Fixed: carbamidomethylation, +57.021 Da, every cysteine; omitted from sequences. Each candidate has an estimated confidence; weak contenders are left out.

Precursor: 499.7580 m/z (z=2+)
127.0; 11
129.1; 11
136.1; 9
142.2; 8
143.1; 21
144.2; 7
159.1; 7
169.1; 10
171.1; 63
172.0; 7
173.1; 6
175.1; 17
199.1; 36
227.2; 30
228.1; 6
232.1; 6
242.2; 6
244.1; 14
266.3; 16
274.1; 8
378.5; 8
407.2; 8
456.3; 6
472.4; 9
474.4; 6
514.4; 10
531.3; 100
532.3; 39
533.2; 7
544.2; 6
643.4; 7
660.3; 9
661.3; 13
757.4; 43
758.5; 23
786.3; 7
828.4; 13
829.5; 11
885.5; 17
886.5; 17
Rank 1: LGAPEPCVR
Estimated probability: 0.99
Could also be: none in contention
Modifications: only the fixed ones | Chemical formula: C42H71N13O13S | Calculated mass: 997.5015 Da | Error: -0.1 ppm | Backbone bonds with an ion: 7 of 8 | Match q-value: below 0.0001
Interpreted peaks:
143.1	a2
171.1	b2
175.1	y1
242.2	b3
266.3	y4^2
274.1	y2
531.3	y4
532.3	y4 M+1
643.4	y5-17
660.3	y5
757.4	y6
758.5	y6 M+1
828.4	y7
885.5	y8

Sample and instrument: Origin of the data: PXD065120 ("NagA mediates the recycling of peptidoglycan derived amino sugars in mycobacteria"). In terms of species, the sample is from Mycolicibacterium smegmatis. The sample: material: whole cells; medium: Middlebrook 7H9; time: mid-exponential phase (OD600 0.8); genotype: nagA deletion mutant. Digestion: trypsin. Spectra from Orbitrap Fusion. MS2 resolution: low (0.5 m/z tolerance).